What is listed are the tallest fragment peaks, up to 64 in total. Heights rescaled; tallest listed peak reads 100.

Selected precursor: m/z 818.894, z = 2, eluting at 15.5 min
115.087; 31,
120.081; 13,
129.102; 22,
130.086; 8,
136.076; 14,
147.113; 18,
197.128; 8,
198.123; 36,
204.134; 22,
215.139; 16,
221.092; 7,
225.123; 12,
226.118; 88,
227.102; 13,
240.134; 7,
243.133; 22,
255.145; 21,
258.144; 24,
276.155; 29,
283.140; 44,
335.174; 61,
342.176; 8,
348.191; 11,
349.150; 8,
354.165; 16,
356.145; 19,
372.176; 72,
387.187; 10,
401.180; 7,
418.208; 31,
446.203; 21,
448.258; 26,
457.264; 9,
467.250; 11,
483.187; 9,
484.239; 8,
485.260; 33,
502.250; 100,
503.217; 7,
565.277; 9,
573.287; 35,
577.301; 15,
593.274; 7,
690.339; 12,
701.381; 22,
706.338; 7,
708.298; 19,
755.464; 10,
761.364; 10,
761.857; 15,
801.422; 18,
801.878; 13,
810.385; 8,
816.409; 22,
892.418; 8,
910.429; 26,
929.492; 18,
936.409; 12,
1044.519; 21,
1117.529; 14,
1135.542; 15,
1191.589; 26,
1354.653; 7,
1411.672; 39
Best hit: PQGYFDIDKAPEEK
Conf.: 0.99
Close rivals: n/a
Modified residues: none; Chemical formula: C74H109N17O25; Calculated mass: 1635.7781 Da; Intensity explained: 64%; Backbone bonds with an ion: 11 of 13; Order taken from the database: P1-Q2, P11-E12
Identified fragments: y1 147.113, y2 276.155, y4 502.250, y5 573.287, y6 701.381, y7 816.409, y8 929.492, y9 1044.519, y10 1191.589, y11 1354.653, y12 1411.672, y12(2+) 706.338, b2 226.118, b3 283.140, b4 446.203, b5 593.274, b6 708.298, b8 936.409, b10 1135.542, y1-18 129.102, y1-17 130.086, y2-18 258.144, y3-18 387.187, y4-18 484.239, y13-18(2+) 761.364, y13-17(2+) 761.857, b10-18 1117.529, a2 198.123, a3 255.145, a4 418.208, a5 565.277, p-17(2+) 810.385, internal-GY 221.092, internal-PE 227.102, internal-QGY 349.150, internal-PEE 356.145, internal-GYFD 483.187, Imm-F 120.081, Imm-Y 136.076

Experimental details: Sample conditions: organism: SEM1b microbial consortium (Ruminiclostridium thermocellum, Coprothermobacter proteolyticus, Methanothermobacter thermautotrophicus and others); material: cells from culture; medium: spruce cellulose medium; time: 18 h. enzyme=trypsin. Fragment spectra were generated by HCD and measured on Q Exactive.